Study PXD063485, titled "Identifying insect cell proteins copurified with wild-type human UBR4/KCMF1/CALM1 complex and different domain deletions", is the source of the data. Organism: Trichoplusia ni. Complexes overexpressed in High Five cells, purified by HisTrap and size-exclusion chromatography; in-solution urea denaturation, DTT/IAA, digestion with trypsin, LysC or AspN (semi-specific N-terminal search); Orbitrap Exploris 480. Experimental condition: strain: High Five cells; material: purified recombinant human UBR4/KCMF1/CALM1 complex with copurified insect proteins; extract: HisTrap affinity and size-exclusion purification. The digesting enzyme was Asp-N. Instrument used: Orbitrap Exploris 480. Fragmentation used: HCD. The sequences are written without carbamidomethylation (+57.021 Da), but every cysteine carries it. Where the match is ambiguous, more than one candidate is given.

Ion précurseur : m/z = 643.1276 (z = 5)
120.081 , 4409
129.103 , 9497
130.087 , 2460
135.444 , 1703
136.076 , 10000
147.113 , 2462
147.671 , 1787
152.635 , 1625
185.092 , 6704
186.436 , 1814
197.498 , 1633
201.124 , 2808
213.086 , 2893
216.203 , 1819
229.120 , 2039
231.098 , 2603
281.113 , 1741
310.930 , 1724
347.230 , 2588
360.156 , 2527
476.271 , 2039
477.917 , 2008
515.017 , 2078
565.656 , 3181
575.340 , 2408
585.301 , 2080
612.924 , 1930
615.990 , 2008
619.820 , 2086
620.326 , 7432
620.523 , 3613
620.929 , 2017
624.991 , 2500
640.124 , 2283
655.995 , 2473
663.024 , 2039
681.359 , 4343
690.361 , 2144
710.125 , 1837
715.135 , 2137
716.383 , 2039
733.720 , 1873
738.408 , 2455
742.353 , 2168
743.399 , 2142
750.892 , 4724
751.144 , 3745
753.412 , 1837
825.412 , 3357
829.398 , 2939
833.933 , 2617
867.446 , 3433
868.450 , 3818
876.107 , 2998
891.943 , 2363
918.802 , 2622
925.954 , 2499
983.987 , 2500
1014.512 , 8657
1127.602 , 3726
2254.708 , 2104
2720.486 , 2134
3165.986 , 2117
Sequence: DPFVKNTKGKMPSDYAAPHIFEYVESLK (high, 90%)
PTMs: none; Precursor mass error: -1.4 ppm; Cleavages seen: 13 of 27; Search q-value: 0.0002; Protein: Ankyrin repeat domain-containing protein 11 isoform X1 (LOC113494010, A0A7E5VHW3); Protein positions: 156-183
Peak identities:
imm. Y: 136.076
y1-H2O+: 129.103
y8+: 1014.512
a2+: 185.092
imm. F: 120.081
y11++: 681.359
y7+ isotope: 868.450
y9+: 1127.602
y7+: 867.446
b22+++: 825.412
b2+: 213.086
y14++: 833.933
y3+: 347.230
b3+: 360.156
b17++: 925.954
y17+++: 655.995
y1+: 147.113
y1-NH3+: 130.087
y6+: 738.408
y5+: 575.340
y13-H2O++: 743.399
y4+: 476.271